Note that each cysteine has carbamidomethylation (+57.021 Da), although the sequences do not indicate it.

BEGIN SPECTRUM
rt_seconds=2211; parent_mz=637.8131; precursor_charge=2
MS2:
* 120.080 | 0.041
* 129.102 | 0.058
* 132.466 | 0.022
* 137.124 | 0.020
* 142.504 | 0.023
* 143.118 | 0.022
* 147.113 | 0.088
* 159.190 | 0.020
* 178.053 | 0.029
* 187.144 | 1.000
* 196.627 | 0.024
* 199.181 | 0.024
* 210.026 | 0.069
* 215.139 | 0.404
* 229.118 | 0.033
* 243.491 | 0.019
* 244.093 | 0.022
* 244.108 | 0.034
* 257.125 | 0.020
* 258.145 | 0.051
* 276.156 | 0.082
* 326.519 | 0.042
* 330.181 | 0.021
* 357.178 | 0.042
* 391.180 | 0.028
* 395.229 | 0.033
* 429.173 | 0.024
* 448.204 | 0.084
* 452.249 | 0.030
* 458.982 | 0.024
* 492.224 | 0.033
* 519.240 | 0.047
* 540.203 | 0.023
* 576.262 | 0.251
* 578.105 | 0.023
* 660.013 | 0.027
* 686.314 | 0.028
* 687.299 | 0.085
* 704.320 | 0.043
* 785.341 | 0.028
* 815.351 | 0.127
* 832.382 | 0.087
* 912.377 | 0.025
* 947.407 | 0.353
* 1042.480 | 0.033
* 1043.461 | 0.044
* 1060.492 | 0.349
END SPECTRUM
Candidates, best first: {"TLLDQQGAGDEK": "99%"}
Mods: none
Precursor mass error: -2.6 ppm
Intensity explained: 84%
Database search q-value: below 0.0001
Protein: Endoplasmic reticulum transmembrane protein (LOC113502117, A0A7E5WF20)
Protein positions: 147-158
Fragment ions: 147.113: y1 +K, 276.156: y2 +E, 391.180: y3 +D, 448.204: y4 +G, 519.240: y5 +A, 576.262: y6 +G, 704.320: y7 +Q, 832.382: y8 +Q, 947.407: y9 +D, 1060.492: y10 +L, 215.139: b2 +TL, 129.102: y1-H2O, 258.145: y2-H2O, 686.314: y7-H2O, 687.299: y7-NH3, 815.351: y8-NH3, 1042.480: y10-H2O, 1043.461: y10-NH3, 187.144: a2, 229.118: int LD, 244.093: int DQ, 257.125: int QQ, 357.178: int LDQ, 429.173: int DQQG

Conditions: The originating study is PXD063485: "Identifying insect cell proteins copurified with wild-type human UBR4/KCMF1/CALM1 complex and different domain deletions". The sample was taken from Trichoplusia ni. Experimental condition: strain: High Five cells; material: purified recombinant human UBR4/KCMF1/CALM1 complex with copurified insect proteins; extract: HisTrap affinity and size-exclusion purification. Cleaved with trypsin. Data were collected with HCD fragmentation on Orbitrap Exploris 480.